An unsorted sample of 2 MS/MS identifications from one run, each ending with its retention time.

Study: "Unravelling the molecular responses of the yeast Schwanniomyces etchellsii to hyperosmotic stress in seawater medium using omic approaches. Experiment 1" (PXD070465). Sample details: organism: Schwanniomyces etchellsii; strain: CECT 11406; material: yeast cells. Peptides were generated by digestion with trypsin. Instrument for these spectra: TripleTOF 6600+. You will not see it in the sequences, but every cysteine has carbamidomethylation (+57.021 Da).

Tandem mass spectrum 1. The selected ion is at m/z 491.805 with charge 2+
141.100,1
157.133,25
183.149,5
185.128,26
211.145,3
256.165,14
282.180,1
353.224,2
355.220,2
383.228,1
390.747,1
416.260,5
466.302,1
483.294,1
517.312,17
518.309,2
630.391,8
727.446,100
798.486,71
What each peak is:
416.260  y4
517.312  y5 +T
630.391  y6 +I
727.446  y7 +P
798.486  y8 +A
185.128  b2 +AI
256.165  b3 +A
353.224  b4 +P
466.302  b5 +I
355.220  y7-H2O 2+
157.133  a2
483.294  prec-NH3 2+
183.149  internal PI-CO
211.145  internal PI
282.180  internal IAP
383.228  internal APIT
Suggested sequence: AIAPITGALR
Probability correct: 99%
Could also be: none found
RT: 18.8 min

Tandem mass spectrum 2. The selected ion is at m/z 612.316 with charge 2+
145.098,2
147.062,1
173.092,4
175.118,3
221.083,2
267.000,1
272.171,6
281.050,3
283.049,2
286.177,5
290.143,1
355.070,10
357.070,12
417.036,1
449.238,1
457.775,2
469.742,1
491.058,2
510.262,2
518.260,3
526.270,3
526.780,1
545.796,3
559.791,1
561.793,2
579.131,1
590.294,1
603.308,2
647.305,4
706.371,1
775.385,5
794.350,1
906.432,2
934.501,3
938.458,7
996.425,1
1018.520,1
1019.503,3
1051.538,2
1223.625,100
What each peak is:
175.118  y1 +R
290.143  y2 +D
518.260  y4 +VE
647.305  y5 +E
775.385  y6 +K
938.458  y7 +Y
1051.538  y8 +L
526.270  y8 2+
561.793  y9 2+ +A
173.092  b2 +TA
286.177  b3 +L
449.238  b4 +Y
706.371  b6 +KE
934.501  b8 +VE
145.098  a2
603.308  prec-H2O 2+
1223.625  prec
Suggested sequence: TALYKEVEDR
Probability correct: 99%
Could also be: none found
RT: 12.1 min